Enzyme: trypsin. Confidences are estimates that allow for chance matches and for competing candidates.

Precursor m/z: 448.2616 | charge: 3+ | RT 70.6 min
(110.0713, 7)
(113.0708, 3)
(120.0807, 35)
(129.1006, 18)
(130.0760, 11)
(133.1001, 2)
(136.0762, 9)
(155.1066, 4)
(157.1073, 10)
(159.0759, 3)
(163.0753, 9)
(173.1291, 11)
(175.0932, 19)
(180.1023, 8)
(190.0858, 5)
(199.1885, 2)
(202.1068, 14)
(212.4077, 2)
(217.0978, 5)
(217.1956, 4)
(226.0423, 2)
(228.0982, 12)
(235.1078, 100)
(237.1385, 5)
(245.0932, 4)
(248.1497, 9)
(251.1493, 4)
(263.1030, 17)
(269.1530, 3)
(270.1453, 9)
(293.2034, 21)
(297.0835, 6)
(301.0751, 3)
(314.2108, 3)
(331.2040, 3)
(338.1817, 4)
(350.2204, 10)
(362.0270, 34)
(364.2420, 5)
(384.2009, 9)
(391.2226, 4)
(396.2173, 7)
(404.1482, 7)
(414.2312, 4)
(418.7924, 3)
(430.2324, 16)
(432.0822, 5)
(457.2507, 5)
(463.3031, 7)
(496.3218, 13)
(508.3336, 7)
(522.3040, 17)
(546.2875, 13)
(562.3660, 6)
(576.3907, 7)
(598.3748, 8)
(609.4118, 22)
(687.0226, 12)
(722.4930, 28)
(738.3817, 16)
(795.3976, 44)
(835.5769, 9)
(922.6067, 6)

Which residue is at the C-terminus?
Lysine, i.e. K.

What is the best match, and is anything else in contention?
#1 DFASSLLLHVLK (confident)

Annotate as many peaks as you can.
y4 (496.32) | y5 (609.41) | y6 (722.49) | y7 (835.58) | y8 (922.61) | b2 (263.10) | b2-H2O (245.09) | a2 (235.11) | internal LHV (350.22) | internal LLHV (463.30) | imm H (110.07) | imm F (120.08)

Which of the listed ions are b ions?
b2.

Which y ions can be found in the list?
y4, y5, y6, y7 and y8.

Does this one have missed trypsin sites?
No.

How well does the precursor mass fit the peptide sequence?
The mass error is -2.0 ppm, as the calculated m/z is 448.2625.